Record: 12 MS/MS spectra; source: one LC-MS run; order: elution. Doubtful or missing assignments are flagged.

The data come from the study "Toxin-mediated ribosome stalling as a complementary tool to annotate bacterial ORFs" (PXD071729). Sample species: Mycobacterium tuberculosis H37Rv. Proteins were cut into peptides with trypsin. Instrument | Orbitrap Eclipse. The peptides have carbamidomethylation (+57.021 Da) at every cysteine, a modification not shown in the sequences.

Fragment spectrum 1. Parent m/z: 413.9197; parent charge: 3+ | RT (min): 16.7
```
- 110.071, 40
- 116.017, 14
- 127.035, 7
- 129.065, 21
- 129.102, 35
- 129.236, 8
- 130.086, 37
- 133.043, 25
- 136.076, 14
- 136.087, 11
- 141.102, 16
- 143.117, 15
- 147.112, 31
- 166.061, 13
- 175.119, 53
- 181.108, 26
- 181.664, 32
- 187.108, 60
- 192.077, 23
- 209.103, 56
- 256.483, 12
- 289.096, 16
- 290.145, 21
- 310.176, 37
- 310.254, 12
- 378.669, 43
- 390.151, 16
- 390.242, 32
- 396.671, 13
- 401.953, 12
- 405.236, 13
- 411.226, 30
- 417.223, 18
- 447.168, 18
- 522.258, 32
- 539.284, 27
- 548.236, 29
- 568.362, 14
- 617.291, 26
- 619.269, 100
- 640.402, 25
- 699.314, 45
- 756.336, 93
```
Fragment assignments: none made
Candidate: no reliable match

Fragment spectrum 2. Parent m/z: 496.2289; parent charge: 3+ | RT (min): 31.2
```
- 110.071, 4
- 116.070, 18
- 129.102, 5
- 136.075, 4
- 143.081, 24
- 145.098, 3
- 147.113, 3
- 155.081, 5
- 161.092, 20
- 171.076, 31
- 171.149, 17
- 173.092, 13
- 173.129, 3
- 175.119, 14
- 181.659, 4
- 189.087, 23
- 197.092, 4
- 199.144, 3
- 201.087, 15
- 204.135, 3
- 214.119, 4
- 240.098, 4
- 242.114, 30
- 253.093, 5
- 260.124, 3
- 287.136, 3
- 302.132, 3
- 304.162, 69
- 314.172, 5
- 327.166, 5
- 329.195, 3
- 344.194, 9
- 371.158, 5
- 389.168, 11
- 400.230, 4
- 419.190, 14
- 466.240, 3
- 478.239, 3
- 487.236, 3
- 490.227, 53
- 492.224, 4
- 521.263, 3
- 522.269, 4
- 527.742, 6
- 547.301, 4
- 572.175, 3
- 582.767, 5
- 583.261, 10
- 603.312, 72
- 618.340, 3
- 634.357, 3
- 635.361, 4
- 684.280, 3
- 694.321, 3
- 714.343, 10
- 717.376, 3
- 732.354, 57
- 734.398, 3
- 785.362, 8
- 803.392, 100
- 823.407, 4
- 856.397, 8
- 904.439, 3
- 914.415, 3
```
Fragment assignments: 175.119 is y1; 304.162 is y2; 478.239 is y7 2+; 143.081 is b2; 527.742 is b9 2+; 287.136 is y2-NH3; 583.261 is b10-H2O 2+; 490.227 is parent-H2O 3+; 110.071 is Imm-H
Candidate: AAEEMTRQHEER - 50%; alternatively something unlisted - 50%
Another precursor seems to contribute: STAELADER [z=2] - 189.087 is b2; 260.124 is b3; 389.168 is b4; 419.190 is y3; 603.312 is y5; 732.354 is y6; 803.392 is y7; 904.439 is y8

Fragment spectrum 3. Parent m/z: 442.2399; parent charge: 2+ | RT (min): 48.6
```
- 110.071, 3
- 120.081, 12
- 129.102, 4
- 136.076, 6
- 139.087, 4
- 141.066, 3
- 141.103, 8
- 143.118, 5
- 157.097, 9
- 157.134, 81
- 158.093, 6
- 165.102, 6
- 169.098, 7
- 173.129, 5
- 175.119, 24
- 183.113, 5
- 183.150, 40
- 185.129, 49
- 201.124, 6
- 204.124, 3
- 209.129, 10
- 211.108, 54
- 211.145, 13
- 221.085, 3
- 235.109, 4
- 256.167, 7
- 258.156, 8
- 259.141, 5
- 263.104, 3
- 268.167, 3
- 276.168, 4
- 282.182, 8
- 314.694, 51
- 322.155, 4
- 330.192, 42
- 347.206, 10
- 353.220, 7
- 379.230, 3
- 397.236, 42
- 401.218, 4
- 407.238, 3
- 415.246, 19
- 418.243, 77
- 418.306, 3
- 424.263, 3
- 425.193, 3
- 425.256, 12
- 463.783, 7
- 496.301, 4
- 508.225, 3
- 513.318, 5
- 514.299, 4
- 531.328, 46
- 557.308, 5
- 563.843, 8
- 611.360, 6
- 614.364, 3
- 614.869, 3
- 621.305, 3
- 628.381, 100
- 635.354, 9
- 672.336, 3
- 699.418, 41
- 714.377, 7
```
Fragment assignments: none made
Candidate: unassigned

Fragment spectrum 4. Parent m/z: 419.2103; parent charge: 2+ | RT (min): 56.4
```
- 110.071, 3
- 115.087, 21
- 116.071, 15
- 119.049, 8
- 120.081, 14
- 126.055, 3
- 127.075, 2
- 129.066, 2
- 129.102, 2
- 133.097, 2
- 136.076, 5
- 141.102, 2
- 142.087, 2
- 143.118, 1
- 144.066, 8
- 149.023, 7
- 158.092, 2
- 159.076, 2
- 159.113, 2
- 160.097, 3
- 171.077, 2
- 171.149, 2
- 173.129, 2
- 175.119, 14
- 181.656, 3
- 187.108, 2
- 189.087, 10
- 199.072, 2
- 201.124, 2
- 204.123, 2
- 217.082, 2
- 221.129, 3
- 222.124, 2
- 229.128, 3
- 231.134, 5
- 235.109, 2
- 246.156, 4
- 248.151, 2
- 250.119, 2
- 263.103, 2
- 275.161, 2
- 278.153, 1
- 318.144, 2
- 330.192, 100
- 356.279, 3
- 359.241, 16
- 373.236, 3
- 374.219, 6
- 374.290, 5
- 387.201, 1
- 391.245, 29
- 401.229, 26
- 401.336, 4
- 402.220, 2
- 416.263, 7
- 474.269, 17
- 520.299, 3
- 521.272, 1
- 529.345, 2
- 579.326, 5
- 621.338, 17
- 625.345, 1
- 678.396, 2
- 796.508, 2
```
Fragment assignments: 175.119 is y1; 246.156 is y2; 359.241 is y3; 474.269 is y4; 621.338 is y5; 217.082 is b2; 158.092 is y1-NH3; 229.128 is y2-NH3; 199.072 is b2-H2O; 189.087 is a2; 120.081 is Imm-F
Candidate: DTFDLAR - 90%
Modified residues: none
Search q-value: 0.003

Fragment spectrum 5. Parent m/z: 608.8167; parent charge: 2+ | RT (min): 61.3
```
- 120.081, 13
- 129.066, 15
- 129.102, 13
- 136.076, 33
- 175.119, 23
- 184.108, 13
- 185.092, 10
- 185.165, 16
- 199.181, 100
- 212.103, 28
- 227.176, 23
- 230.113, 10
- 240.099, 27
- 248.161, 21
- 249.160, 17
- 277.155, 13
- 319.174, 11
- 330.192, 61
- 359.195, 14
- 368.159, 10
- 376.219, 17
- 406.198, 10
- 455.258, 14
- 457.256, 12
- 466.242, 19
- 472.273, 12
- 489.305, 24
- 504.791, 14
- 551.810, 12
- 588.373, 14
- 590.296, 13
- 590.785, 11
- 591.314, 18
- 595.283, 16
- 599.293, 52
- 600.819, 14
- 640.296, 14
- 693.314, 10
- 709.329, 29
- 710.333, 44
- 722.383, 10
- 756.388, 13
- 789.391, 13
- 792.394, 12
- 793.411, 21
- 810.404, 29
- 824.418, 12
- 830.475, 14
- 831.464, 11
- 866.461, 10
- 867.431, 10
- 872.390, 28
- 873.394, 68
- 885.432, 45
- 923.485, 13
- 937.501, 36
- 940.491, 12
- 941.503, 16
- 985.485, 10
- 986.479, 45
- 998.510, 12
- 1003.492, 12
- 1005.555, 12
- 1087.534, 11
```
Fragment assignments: none made
Candidate: none found
Part of the spectrum fits: QTIYNEFGSR [z=2] - 175.119 is y1; 230.113 is b2; 319.174 is y3; 466.242 is y4; 595.283 is y5; 709.329 is y6; 872.390 is y7

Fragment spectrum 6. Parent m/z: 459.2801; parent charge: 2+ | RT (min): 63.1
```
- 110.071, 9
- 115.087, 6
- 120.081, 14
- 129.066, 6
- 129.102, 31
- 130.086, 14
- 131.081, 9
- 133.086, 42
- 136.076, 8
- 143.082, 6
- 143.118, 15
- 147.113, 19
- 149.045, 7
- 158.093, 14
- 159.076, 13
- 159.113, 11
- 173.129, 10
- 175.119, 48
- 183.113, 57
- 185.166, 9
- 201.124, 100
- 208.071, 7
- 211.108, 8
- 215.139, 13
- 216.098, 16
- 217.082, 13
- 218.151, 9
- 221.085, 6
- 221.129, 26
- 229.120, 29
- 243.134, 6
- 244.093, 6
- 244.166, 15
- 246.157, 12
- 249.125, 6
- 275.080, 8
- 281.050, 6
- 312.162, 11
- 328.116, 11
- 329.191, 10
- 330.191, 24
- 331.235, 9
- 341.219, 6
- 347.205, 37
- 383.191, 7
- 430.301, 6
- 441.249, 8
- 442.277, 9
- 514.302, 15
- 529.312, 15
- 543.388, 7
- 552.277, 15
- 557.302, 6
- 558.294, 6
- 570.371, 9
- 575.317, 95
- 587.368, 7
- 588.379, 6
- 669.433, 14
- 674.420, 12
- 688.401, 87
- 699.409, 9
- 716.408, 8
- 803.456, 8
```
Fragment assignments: none made
Candidate: unidentified

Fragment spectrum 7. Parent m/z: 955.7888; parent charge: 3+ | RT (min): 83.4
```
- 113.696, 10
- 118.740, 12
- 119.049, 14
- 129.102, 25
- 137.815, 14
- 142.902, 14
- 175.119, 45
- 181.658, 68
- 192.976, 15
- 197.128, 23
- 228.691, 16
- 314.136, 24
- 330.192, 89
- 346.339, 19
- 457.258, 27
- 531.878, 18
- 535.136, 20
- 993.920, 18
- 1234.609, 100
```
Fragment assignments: none made
Candidate: unidentified

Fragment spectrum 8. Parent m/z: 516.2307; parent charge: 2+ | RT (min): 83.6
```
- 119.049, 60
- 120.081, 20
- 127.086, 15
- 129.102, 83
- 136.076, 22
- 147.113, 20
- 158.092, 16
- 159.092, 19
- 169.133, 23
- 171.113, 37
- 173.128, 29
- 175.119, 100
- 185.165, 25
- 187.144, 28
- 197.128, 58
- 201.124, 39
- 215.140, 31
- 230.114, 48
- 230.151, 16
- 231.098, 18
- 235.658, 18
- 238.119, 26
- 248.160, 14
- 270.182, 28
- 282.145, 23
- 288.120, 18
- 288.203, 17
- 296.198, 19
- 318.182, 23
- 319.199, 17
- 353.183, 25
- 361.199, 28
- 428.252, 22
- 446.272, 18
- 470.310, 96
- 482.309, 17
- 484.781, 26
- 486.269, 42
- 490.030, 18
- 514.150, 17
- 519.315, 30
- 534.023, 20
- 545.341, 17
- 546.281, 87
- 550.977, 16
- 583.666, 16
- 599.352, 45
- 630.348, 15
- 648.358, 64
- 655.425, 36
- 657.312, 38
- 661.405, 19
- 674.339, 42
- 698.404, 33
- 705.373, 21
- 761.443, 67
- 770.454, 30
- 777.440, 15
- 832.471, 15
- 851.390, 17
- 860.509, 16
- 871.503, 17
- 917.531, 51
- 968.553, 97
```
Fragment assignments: none made
Candidate: no peptide assigned
Part of the spectrum fits: LGVIESLATK [z=2] - 147.113 is y1; 171.113 is b2; 248.160 is y2; 270.182 is b3; 319.199 is y3; 519.315 is y5; 648.358 is y6; 761.443 is y7; 860.509 is y8; 917.531 is y9

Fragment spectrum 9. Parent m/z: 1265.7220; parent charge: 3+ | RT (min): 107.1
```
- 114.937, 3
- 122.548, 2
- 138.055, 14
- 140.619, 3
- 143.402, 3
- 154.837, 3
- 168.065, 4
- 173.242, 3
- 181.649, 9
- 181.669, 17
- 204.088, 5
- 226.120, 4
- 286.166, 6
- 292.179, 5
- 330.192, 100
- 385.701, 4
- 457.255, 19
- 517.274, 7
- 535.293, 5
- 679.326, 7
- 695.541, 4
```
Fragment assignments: none made
Candidate: no confident match

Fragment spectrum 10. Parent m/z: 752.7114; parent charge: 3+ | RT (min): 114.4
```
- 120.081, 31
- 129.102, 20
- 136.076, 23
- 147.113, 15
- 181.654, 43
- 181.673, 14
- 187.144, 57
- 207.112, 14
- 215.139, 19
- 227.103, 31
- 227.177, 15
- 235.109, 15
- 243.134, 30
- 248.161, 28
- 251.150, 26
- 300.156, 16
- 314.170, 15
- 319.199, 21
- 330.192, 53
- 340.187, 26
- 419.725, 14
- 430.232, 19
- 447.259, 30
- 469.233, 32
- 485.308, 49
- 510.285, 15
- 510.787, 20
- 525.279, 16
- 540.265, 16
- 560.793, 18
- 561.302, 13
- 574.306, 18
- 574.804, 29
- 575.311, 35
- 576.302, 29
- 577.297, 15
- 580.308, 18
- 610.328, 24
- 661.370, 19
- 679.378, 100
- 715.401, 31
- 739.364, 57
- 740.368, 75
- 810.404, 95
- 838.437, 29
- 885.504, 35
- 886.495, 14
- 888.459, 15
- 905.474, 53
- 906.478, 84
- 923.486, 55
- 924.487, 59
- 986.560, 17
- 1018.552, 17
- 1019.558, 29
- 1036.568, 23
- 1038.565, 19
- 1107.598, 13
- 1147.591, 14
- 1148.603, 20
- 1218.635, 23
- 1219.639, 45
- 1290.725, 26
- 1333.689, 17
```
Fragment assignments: none made
Candidate: unidentified
Part of the spectrum fits: LHTLDVPELEALLAYEQATK [z=3] - 147.113 is y1; 248.161 is y2; 251.150 is b2; 319.199 is y3; 447.259 is y4; 576.302 is y5; 580.308 is b5; 679.378 is b6; 739.364 is y6; 810.404 is y7; 905.474 is b8; 923.486 is y8; 1018.552 is b9; 1036.568 is y9; 1107.598 is y10; 1218.635 is b11

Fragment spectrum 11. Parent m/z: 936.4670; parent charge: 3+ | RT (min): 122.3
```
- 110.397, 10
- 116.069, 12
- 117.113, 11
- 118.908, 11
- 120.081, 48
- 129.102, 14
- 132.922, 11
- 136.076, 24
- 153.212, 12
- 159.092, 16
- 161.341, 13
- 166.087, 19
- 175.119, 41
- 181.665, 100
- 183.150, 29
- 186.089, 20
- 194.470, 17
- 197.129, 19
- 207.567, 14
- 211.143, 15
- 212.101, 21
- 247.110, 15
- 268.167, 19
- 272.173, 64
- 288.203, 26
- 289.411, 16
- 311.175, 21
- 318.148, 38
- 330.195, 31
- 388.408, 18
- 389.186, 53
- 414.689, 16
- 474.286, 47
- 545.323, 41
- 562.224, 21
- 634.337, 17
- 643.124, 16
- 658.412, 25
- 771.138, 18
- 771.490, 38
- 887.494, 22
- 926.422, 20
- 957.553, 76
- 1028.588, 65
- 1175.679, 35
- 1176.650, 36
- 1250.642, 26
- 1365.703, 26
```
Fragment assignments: 175.119 is y1; 288.203 is y2; 474.286 is y3; 545.323 is y4; 658.412 is y5; 771.490 is y6; 957.553 is y8; 1028.588 is y9; 1175.679 is y10; 247.110 is b2; 318.148 is b3; 389.186 is b4; 186.089 is internal-AN; 120.081 is Imm-F; 159.092 is Imm-W
Candidate: VM[+15.9949]AAVQTVDSADANDQFAGELLAWLR - 90%
Modified residues: oxidation on M2
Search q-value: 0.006

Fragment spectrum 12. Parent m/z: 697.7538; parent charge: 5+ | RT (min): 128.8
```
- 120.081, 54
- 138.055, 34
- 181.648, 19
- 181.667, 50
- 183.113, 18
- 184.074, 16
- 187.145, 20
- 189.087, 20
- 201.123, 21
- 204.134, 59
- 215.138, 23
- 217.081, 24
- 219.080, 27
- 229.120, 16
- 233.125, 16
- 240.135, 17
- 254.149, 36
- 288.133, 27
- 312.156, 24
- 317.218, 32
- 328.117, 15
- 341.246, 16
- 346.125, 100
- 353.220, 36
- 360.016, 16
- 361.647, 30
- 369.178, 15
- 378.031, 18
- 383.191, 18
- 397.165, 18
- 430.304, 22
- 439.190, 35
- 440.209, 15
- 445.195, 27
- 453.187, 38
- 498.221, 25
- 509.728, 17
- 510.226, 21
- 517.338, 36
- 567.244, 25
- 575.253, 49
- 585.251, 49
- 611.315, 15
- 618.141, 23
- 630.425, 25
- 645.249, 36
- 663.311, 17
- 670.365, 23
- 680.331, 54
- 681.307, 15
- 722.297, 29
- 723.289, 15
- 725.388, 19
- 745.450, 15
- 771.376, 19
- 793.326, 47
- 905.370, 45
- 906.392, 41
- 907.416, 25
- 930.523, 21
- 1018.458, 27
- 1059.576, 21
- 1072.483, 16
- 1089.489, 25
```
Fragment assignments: none made
Candidate: unidentified